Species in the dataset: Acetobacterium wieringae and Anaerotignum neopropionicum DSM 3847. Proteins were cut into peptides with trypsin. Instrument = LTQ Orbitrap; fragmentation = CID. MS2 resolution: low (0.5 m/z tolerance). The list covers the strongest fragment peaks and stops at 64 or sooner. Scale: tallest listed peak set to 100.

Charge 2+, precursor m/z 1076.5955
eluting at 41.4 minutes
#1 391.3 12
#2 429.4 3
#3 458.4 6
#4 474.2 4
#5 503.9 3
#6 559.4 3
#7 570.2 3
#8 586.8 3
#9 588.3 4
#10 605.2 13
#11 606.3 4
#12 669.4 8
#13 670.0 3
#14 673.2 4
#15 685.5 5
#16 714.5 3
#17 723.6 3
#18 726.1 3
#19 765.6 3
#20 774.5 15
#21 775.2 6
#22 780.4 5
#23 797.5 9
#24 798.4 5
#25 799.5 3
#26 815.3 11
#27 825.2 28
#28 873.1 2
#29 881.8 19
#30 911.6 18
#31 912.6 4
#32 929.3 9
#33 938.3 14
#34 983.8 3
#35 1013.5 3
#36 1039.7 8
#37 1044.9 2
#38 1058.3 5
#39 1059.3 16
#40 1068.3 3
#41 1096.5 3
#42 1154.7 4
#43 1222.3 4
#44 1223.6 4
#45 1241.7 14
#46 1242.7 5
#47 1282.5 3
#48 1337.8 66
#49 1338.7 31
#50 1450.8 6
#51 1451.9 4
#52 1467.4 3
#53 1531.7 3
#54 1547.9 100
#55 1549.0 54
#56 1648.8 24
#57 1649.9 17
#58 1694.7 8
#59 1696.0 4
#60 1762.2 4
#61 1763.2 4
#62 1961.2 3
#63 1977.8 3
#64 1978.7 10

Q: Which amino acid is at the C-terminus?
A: Arginine [R].

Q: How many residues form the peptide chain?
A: The peptide has 19 residues.

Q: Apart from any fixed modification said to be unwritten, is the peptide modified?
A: No reportable modification.

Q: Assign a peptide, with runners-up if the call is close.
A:
- NYILTPLPSNQPENIGLIR [99%]

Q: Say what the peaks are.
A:
391.3: b3
458.4: y4
588.3: b5-NH3
605.2: b5
606.3: b5 13C
669.4: y12++
726.1: y13++
774.5: y14++
797.5: b7-H2O or y7-NH3
815.3: b7
825.2: y15++
881.8: y16++
911.6: y8
929.3: y17-H2O++
938.3: y17++
1039.7: y9
1096.5: b10-NH3
1241.7: b11
1242.7: b11 13C
1337.8: y12
1547.9: y14
1549.0: y14 13C
1648.8: y15
1649.9: y15 13C
1762.2: y16
1763.2: y16 13C
1961.2: b18-NH3